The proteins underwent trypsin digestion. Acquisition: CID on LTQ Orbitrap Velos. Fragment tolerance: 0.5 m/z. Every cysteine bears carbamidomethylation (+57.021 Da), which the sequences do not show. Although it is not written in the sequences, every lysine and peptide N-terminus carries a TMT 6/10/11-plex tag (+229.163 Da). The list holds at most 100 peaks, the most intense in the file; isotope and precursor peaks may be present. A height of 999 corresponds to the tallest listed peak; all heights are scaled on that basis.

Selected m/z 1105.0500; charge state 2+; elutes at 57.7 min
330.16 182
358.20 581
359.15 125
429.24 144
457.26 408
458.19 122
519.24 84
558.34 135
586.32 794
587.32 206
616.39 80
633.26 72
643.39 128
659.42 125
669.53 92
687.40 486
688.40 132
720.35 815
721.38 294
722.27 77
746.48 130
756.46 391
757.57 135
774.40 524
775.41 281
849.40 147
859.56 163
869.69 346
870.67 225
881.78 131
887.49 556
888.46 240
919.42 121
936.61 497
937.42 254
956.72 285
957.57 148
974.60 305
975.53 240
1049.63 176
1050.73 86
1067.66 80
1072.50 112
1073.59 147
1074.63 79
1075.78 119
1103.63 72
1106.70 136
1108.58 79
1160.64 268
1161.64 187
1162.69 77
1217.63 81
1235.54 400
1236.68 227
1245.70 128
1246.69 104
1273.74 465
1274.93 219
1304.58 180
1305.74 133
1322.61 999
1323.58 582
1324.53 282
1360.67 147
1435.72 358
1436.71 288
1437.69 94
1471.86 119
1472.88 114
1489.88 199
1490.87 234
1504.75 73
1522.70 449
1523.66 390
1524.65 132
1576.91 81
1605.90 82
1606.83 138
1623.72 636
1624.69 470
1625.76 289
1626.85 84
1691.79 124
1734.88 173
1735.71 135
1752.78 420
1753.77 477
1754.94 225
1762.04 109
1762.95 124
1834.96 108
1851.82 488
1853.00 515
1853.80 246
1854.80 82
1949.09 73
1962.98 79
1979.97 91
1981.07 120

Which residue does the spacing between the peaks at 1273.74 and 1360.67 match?
Gap of 86.93 observed, consistent with residue mass 87.03 for serine (S).

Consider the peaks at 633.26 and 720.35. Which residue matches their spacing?
Spacing 87.09 -> serine (S), residue mass 87.03.

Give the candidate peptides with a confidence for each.
#1 QVETSLSEGLSESNAWSR - 0.98

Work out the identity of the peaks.
1322.61 is y12, 720.35 is y6, 586.32 is b3, 1623.72 is y15, 1323.58 is y12 isotope, 358.20 is b1, 887.49 is b6, 774.40 is b5, 1853.00 is y17 isotope, 1851.82 is y17, 687.40 is b4, 1753.77 is y16 isotope, 1624.69 is y15 isotope, 1273.74 is b10, 1522.70 is y14, 1752.78 is y16, 457.26 is b2, 1235.54 is y11, 756.46 is b5-H2O, 1523.66 is y14 isotope, 1435.72 is y13, 974.60 is b7, 721.38 is y6 isotope, 1436.71 is y13 isotope, 775.41 is b5 isotope, 1160.64 is b9, 975.53 is b7 isotope, 888.46 is b6 isotope, 1236.68 is y11 isotope, 1274.93 is b10 isotope, 587.32 is b3 isotope, 1489.88 is b12, 1161.64 is b9 isotope, 330.16 is a1, 1304.58 is y12-H2O, 1049.63 is y9, 859.56 is a6, 849.40 is y7, 1360.67 is b11, 429.24 is a2, 558.34 is a3, 757.57 is b5-H2O isotope, 1305.74 is y12-H2O isotope, 688.40 is b4 isotope, 746.48 is a5, 1245.70 is a10, 659.42 is a4, 359.15 is b1 isotope, 458.19 is b2 isotope, 919.42 is y8-NH3, 1050.73 is y9 isotope, 519.24 is y4, 1576.91 is b13, 616.39 is y5-NH3, 1504.75 is y14-H2O, 633.26 is y5

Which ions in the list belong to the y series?
y4, y5, y6, y7, y9, y11, y12, y13, y14, y15, y16 and y17.

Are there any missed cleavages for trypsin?
No site was missed.

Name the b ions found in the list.
b1, b2, b3, b4, b5, b6, b7, b9, b10, b11, b12 and b13.

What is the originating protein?
Photosystem II CP47 reaction center protein (PCAL00307_LOCUS18844, A0A7S4ECA0), residues 287 to 304.